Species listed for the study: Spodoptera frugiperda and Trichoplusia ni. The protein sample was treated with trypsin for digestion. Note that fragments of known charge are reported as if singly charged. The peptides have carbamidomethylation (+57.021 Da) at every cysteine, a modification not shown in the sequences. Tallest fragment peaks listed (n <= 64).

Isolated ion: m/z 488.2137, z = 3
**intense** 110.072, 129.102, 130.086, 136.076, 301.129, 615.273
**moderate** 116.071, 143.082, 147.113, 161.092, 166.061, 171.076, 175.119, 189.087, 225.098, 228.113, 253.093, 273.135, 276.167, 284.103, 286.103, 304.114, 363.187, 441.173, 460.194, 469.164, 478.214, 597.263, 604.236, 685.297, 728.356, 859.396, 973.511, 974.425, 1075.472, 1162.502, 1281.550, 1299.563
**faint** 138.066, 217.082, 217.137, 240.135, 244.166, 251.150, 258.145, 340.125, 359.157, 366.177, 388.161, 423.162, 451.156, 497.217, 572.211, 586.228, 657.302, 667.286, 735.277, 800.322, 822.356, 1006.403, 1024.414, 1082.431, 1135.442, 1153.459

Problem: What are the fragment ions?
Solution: 147.113 (y1), 363.187 (y3), 478.214 (y4), 615.273 (y5), 728.356 (y6), 859.396 (y7), 974.425 (y8), 1075.472 (y9), 1162.502 (y10), 1299.563 (y11), 301.129 (b2), 388.161 (b3), 604.236 (b5), 735.277 (b6), 129.102 (y1-H2O), 130.086 (y1-NH3), 258.145 (y2-H2O), 597.263 (y5-H2O), 1281.550 (y11-H2O), 586.228 (b5-H2O), 1082.431 (b9-H2O), 273.135 (a2), 161.092 (int(ST-CO)), 171.076 (int(ST-H2O)), 189.087 (int(ST)), 217.082 (int(TD)), 225.098 (int(HS)), 251.150 (int(LH)), 253.093 (int(HD)), 286.103 (int(STD-H2O)), 304.114 (int(STD)), 340.125 (int(HDS)), 366.177 (int(LHD)), 441.173 (int(HSTD)), 469.164 (int(HDSE)), 497.217 (int(DMLH)), 110.072 (H immonium), 136.076 (Y immonium)

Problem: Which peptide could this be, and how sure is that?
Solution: {"YHSTDMLHDSEK": 0.99}

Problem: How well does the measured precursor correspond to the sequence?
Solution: Since the calculated m/z is 488.2138, the error works out to -0.1 ppm.

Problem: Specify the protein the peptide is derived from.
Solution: DENN domain-containing protein Crag isoform X1 (LOC118274167, A0A9R0DBY9, Spodoptera frugiperda), residues 1468 to 1479 (shared; other genes: 1).

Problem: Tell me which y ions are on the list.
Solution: y1, y3, y4, y5, y6, y7, y8, y9, y10 and y11.

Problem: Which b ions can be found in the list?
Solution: b2, b3, b5 and b6.